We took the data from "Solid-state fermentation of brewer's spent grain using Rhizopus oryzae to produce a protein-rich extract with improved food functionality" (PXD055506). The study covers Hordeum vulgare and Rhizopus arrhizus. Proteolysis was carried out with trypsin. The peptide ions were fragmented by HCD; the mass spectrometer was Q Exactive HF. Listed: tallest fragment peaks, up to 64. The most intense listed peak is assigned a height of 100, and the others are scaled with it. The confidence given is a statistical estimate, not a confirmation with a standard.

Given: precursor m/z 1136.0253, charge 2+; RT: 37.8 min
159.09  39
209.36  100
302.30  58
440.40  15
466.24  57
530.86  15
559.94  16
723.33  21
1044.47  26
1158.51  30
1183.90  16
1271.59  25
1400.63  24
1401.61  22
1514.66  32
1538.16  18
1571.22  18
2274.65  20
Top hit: LTWGNNANELNASYAADGYAR - high
Modified residues: none; Calculated mass: 2270.0352 Da; Precursor error: +0.4 ppm; Intensity explained: 46%; Bond coverage: 7 of 20; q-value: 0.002; Measured neutral mass: 2270.036 Da; Order taken from the database: L1-A7, A12-Y14, A15-D17, G18-R21
Fragment ions:
y4	466.24
y7	723.33
y10	1044.47
y11	1158.51
y12	1271.59
y13	1400.63
y14	1514.66
imm(W)	159.09